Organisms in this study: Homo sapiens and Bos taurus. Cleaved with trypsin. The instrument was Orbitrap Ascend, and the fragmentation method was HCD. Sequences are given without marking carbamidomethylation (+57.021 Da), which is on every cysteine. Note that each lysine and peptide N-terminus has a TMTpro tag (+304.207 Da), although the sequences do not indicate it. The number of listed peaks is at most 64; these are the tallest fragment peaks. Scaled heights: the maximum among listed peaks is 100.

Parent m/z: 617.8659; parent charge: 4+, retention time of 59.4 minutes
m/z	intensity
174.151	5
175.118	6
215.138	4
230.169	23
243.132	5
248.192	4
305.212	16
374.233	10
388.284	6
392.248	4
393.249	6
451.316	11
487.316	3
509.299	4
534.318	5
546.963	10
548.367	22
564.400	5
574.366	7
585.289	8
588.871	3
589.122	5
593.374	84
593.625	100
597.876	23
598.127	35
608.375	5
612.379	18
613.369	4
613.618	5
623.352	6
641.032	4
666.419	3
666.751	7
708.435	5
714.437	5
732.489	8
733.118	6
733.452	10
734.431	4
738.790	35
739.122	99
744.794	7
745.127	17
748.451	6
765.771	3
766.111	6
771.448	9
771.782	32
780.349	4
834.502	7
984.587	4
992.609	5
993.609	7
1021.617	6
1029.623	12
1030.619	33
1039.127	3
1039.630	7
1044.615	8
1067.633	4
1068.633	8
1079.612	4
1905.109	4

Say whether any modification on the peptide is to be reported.
Yes, this peptide carries phosphorylation on S1.

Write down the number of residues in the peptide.
It has 11 residues.

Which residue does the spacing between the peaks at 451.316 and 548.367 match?
The step is 97.051; proline (P) has residue mass 97.053 and matches it.

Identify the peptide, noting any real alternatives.
S(ph)IKLDGKGEPK 0.99

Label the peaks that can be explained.
  451.316 y1
  548.367 y2
  734.431 y4
  612.379 y6 2+
  666.419 y10 3+
  585.289 b2
  509.299 b3 2+
  623.352 b5 2+
  641.032 b9 3+
  487.316 b2-H3PO4
  574.366 b5-H3PO4 2+
  593.374 p-H3PO4 4+
  613.369 p-H2O 4+
  305.212 whole tag
  593.625 p-H3PO4 4+ isotope
  613.618 p-H2O 4+ isotope
  666.751 y10 3+ isotope

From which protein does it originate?
Ras GTPase-activating-like protein IQGAP2 (IQGAP2, Q13576, Homo sapiens), residues 1461 to 1471.